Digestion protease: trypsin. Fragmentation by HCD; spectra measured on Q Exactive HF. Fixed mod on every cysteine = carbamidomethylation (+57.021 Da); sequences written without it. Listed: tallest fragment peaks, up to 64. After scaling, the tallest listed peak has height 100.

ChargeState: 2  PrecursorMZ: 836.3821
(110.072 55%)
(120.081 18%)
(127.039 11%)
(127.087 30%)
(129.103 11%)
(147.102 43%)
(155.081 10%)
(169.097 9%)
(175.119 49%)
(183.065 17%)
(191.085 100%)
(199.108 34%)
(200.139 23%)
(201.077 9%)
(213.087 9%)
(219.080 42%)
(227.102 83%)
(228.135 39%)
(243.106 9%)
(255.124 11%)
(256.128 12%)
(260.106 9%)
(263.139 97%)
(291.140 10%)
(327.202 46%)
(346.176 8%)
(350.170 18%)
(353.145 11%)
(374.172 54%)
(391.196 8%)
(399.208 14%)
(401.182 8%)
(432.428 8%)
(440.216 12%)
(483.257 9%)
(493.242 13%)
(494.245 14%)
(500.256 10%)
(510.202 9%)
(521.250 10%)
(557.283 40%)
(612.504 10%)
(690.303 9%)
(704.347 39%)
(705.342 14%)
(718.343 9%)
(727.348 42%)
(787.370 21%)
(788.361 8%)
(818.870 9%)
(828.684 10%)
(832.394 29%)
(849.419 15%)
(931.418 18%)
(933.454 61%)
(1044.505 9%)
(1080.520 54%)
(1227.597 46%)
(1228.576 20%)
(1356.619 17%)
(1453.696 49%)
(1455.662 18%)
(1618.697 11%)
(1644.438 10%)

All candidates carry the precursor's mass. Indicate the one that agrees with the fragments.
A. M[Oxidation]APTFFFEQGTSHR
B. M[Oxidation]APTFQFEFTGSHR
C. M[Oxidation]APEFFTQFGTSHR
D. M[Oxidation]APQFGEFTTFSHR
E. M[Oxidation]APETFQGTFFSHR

C, which is M[Oxidation]APEFFTQFGTSHR. The b and y ion matches total 8 for A, 8 for B, 13 for C, 7 for D and 7 for E.

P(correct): 99%
Interpreted peaks:
a2: 191.085
PE internal: 227.102
y8: 933.454
immonium H: 110.072
PEF internal: 374.172
y9: 1080.520
y1: 175.119
y12: 1453.696
y10: 1227.597
b2: 219.080
y12(2+): 727.348
y5: 557.283
y6: 704.347
PE-CO internal: 199.108
y7: 832.394
immonium F: 120.081
y11: 1356.619
y3: 399.208
y4: 500.256
b2-CH4SO: 155.081
y12-H2O(2+): 718.343
AP internal: 169.097